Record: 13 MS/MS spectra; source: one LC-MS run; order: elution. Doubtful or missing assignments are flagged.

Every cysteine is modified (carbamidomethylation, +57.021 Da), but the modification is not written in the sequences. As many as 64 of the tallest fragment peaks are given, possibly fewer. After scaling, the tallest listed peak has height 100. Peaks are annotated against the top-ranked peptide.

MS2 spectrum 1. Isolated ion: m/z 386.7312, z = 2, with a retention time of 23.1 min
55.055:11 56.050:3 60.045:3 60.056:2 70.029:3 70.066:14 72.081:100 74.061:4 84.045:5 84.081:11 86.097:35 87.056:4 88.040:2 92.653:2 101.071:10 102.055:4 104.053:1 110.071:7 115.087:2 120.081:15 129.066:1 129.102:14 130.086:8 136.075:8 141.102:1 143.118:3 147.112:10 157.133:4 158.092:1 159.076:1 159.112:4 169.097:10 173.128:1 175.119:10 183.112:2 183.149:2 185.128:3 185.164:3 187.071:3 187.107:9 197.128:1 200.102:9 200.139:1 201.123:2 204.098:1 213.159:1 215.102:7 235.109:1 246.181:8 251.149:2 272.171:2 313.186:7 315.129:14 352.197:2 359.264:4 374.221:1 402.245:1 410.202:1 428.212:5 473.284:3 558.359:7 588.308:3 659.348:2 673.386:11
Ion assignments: [(72.081, "immonium V"), (84.045, "immonium Q-NH3"), (84.081, "immonium K-NH3"), (86.097, "immonium L/I"), (88.040, "immonium D"), (101.071, "immonium Q"), (129.102, "y1-H2O"), (130.086, "y1-NH3"), (147.112, "y1"), (159.076, "internal DA-CO"), (185.164, "internal IV-CO"), (187.071, "internal DA"), (187.107, "a2"), (200.102, "internal AQ"), (213.159, "internal IV"), (215.102, "b2"), (246.181, "y2"), (313.186, "internal AQI"), (315.129, "internal DAQ"), (359.264, "y3"), (428.212, "internal DAQI"), (558.359, "y5"), (673.386, "y6")]
Match: VDAQIVK (good)
Measured neutral mass: 771.448 Da; Order not fixed by the main ion series: A3-Q4

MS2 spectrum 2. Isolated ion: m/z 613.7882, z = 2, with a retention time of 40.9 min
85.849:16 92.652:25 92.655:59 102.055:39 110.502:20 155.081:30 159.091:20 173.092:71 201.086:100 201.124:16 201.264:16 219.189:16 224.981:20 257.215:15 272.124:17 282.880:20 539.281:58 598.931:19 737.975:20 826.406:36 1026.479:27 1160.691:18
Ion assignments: [(102.055, "immonium E"), (159.091, "immonium W"), (173.092, "a2"), (201.086, "b2"), (272.124, "b3"), (539.281, "y4"), (826.406, "y6"), (1026.479, "y8")]
Match: AEAETWYQTK (good)
Measured neutral mass: 1225.562 Da; Order not fixed by the main ion series: A1-E2, T5-W6, Y7-K10

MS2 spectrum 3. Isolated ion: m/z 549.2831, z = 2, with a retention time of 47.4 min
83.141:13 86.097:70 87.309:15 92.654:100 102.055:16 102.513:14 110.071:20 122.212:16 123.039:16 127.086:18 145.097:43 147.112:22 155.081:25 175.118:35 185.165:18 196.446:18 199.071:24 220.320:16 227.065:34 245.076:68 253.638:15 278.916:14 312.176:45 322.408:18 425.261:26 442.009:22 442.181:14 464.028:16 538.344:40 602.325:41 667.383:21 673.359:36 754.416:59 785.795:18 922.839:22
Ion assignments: [(86.097, "immonium L/I"), (102.055, "a1"), (110.071, "immonium H"), (175.118, "y1"), (227.065, "b2-H2O"), (245.076, "b2"), (312.176, "y2"), (425.261, "y3"), (538.344, "y4"), (667.383, "y5"), (754.416, "y6")]
Match: EDVSELIHR (firm)
Measured neutral mass: 1096.552 Da; Order not fixed by the main ion series: E1-D2

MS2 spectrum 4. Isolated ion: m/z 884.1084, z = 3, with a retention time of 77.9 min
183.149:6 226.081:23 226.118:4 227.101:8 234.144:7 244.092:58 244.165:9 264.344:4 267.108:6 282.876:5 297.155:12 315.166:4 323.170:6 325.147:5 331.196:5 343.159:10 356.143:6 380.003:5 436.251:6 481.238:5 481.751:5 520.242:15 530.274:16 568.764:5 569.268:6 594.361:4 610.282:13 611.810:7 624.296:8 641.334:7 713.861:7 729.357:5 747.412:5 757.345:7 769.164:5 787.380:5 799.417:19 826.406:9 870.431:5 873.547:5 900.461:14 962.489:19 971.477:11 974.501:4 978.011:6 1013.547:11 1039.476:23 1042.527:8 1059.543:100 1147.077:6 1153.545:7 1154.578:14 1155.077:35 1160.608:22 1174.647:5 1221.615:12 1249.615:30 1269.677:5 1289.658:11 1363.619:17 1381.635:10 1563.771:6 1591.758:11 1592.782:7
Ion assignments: [(226.081, "b2-H2O"), (226.118, "internal PQ"), (227.101, "internal PE"), (234.144, "y2"), (244.092, "b2"), (315.166, "a3"), (323.170, "internal PPQ"), (325.147, "b3-H2O"), (343.159, "b3"), (356.143, "internal PEE"), (436.251, "internal LPPQ"), (481.751, "y8++"), (530.274, "y9++"), (624.296, "y5"), (729.357, "internal PQIFNE"), (787.380, "b15-H2O++"), (962.489, "y8"), (1059.543, "y9"), (1154.578, "y21++"), (1155.077, "y21++ 13C"), (1269.677, "y11"), (1363.619, "b13-H2O"), (1381.635, "b13"), (1563.771, "a15"), (1591.758, "b15")]
Match: ENVPEESRPATGNPLPPQIFNESK (good)
Measured neutral mass: 2649.303 Da; Order not fixed by the main ion series: E1-N2, P4-N13, P14-L15, P17-I19, F20-E22, S23-K24

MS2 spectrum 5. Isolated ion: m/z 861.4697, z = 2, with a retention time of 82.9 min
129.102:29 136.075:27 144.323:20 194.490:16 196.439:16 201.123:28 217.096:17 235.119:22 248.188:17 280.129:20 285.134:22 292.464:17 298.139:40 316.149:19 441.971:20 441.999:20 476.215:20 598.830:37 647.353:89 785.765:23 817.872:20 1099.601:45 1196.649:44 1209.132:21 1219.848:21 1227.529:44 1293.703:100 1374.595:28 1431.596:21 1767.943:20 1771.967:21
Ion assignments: [(129.102, "y1-H2O"), (201.123, "a2"), (298.139, "b3-H2O"), (316.149, "b3"), (598.830, "y11++"), (647.353, "y12++"), (1099.601, "y10"), (1196.649, "y11"), (1293.703, "y12")]
Match: EVSLPPPTEVSLTQPK (good)
Measured neutral mass: 1720.925 Da; Order not fixed by the main ion series: E1-S3, P7-K16

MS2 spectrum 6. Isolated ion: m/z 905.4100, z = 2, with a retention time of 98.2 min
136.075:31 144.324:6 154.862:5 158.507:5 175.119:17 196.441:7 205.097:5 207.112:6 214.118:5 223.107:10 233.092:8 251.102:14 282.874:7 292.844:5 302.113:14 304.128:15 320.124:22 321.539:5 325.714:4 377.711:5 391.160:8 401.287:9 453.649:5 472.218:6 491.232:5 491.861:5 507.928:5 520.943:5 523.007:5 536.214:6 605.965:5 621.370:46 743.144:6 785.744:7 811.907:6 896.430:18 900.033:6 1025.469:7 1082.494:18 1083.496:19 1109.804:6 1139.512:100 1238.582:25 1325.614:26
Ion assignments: [(136.075, "immonium Y"), (175.119, "y1"), (214.118, "internal VGG"), (223.107, "a2"), (233.092, "b2-H2O"), (251.102, "b2"), (320.124, "b3-H2O"), (401.287, "y3"), (621.370, "y5"), (896.430, "y7"), (1025.469, "y8"), (1082.494, "y9"), (1083.496, "y9 13C"), (1139.512, "y10"), (1238.582, "y11"), (1325.614, "y12")]
Match: YSSFSVGGECDGYLLR (firm)
Measured neutral mass: 1808.805 Da; Order not fixed by the main ion series: Y1-S2, S3-F4, C10-D11, G12-Y13

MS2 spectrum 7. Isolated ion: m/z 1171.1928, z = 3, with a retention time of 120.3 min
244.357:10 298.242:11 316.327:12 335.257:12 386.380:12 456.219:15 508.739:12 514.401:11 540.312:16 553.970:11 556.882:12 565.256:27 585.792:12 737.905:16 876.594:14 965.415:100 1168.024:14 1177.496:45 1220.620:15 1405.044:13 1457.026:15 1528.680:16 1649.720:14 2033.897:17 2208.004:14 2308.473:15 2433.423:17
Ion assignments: [(456.219, "b5"), (565.256, "y4"), (965.415, "y8"), (1177.496, "y10"), (1528.680, "y27++"), (1649.720, "y30++")]
Match: NVGNASFNEIMEADLSAQDVTKPDPTSDMQMR (tentative)
Measured neutral mass: 3510.557 Da

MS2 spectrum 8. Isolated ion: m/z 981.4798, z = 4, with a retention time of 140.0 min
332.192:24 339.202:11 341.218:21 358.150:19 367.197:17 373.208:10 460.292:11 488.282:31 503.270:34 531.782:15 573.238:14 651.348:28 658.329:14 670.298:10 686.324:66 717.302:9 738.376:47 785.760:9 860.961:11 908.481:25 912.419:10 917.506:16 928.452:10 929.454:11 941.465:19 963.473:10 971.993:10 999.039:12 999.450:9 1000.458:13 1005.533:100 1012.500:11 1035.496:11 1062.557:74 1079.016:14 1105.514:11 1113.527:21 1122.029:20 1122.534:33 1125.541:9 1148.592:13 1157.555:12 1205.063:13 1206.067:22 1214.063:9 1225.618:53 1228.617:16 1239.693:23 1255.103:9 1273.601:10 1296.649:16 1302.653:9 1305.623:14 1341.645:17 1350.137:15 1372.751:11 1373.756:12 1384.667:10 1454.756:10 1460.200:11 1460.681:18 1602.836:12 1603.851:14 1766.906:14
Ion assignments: [(332.192, "y3"), (339.202, "internal PLQ"), (488.282, "y5"), (503.270, "y10++"), (531.782, "y11++"), (573.238, "b5"), (651.348, "y6"), (658.329, "a6"), (686.324, "b6"), (738.376, "y7"), (908.481, "y9"), (912.419, "b8"), (963.473, "y20++"), (999.450, "b9"), (1005.533, "y10"), (1062.557, "y11"), (1122.029, "b20++"), (1122.534, "b20++ 13C"), (1205.063, "b22-H2O++"), (1214.063, "b22++"), (1225.618, "y12"), (1296.649, "y13"), (1305.623, "b24-NH3++")]
Match: YNGTHIPESPLQFYVNHASSPSVTAYGPGLSYGVANK (good)
Measured neutral mass: 3921.890 Da; Order not fixed by the main ion series: Y1-H5, P7-E8, P10-H17, A18-S20, P21-S22, V23-T24, G29-L30, G33-V34, A35-K37

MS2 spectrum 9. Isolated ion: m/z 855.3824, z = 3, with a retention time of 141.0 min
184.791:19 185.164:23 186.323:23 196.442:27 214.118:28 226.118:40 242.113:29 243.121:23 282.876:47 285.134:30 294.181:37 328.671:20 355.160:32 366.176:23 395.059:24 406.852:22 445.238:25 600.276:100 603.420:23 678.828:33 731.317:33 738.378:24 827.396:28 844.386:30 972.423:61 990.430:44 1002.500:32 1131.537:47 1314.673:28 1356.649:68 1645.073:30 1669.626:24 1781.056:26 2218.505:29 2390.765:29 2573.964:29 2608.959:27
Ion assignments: [(226.118, "internal PQ"), (285.134, "b2"), (294.181, "y2"), (355.160, "internal PQE"), (600.276, "b5"), (678.828, "y11++"), (731.317, "b6"), (738.378, "y6"), (972.423, "b9-H2O"), (990.430, "b9"), (1002.500, "y8"), (1131.537, "y9"), (1356.649, "y11")]
Match: HFTDVMSATMSPQEYTMEALFK (good)
Measured neutral mass: 2563.125 Da; Order not fixed by the main ion series: H1-F2, T3-V5, S7-T9, M10-S11, P12-Q13, Y15-T16, M17-L20, F21-K22

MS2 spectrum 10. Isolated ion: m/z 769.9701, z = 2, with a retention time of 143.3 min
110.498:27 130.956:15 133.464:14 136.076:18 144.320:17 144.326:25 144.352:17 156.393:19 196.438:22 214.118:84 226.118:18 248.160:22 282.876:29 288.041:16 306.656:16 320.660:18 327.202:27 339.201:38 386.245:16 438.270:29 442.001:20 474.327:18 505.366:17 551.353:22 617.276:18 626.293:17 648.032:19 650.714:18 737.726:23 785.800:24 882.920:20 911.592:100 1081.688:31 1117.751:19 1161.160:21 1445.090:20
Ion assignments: [(214.118, "b2"), (248.160, "y2"), (327.202, "b3"), (339.201, "internal IPQ"), (438.270, "internal PQLV"), (474.327, "y4"), (551.353, "internal PQLVL"), (911.592, "y8"), (1081.688, "y10")]
Match: VNLMGIPQLVLLTK (good)
Measured neutral mass: 1537.926 Da; Order not fixed by the main ion series: V1-N2, G5-I6, P7-V10, T13-K14

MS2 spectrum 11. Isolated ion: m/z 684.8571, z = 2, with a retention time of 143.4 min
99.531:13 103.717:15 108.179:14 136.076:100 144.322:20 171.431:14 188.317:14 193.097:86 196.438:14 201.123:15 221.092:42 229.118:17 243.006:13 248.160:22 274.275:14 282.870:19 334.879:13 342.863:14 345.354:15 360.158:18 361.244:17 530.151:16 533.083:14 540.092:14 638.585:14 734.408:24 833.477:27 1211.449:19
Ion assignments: [(136.076, "immonium Y"), (193.097, "a2"), (201.123, "internal DI-CO"), (221.092, "b2"), (229.118, "internal DI"), (248.160, "y2"), (360.158, "internal VEM"), (361.244, "y3"), (734.408, "y6"), (833.477, "y7")]
Match: GYSDIVEMLLTK (good)
Measured neutral mass: 1367.700 Da; Order not fixed by the main ion series: G1-Y2, S3-I5, E7-L9, T11-K12

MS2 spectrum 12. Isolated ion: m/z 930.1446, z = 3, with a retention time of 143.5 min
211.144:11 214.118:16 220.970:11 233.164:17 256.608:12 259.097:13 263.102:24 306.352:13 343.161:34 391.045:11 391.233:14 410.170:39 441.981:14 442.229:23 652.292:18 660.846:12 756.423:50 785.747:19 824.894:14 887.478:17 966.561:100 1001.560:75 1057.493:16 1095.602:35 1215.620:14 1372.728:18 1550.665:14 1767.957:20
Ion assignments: [(214.118, "b2"), (343.161, "b3"), (442.229, "b4"), (887.478, "y8-NH3"), (1001.560, "y9"), (1372.728, "y12")]
Match: NVEVLNMFNNQIEELPTQLSSLQK (tentative)
Measured neutral mass: 2787.412 Da

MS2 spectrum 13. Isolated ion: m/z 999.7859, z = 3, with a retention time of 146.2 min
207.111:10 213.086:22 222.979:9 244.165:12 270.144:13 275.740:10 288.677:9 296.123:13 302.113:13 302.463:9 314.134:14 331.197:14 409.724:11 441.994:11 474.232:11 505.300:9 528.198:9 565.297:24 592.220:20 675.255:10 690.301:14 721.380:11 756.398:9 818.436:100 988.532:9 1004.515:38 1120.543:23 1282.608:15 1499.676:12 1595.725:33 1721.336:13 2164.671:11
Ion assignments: [(213.086, "internal PD"), (244.165, "y2"), (270.144, "b3-H2O"), (296.123, "internal PDT-H2O"), (302.113, "internal WD"), (314.134, "internal PDT"), (331.197, "y3"), (409.724, "y8++"), (474.232, "b4"), (565.297, "y5"), (592.220, "internal PDTYD"), (690.301, "b6"), (721.380, "y7"), (818.436, "y8"), (1004.515, "y9"), (1282.608, "y11"), (1499.676, "b13"), (1595.725, "y14")]
Match: STVWDTSYDSFLPDTYDWPGVSFSPK (good)
Measured neutral mass: 2996.336 Da; Order not fixed by the main ion series: S1-W4, D5-T6, S7-L12, D14-T15, Y16-D17, G20-V21, S22-F23, P25-K26

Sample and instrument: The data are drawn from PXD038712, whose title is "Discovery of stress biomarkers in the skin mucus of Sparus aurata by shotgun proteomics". The sample is from Sparus aurata. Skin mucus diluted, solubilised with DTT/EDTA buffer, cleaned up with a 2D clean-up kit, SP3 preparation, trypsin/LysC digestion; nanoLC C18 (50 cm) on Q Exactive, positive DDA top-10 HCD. Sample details: material: skin mucus; treatment: hypoxia. Digestion: trypsin. Recorded on Q Exactive.